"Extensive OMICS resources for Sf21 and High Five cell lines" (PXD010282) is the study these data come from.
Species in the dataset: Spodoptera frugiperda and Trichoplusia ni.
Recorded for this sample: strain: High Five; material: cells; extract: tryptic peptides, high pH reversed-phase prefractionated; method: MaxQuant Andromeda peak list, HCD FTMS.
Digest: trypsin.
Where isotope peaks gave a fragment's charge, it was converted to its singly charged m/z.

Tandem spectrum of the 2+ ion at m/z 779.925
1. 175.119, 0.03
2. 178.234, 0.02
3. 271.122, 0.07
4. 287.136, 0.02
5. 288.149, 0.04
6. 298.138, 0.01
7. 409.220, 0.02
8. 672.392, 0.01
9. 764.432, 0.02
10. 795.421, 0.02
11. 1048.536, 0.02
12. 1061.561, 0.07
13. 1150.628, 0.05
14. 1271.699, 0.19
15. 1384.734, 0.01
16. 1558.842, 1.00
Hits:
1. MRPLPAELIEYAR, 90%
Modifications: none
Calculated mass: 1557.8337 Da
Explained intensity: 96%
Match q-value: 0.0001
Protein: Exosome complex component 10 homolog (LOC113502926, A0A7E5WIJ7)
Position in protein: 377-389
Annotated peaks: 175.119 (y1), 271.122 (b2-17), 288.149 (b2), 298.138 (internal-PAE), 409.220 (y3), 764.432 (y6), 795.421 (b7), 1061.561 (y9), 1150.628 (b10), 1271.699 (y11), 1384.734 (b12), 1558.842 (precursor)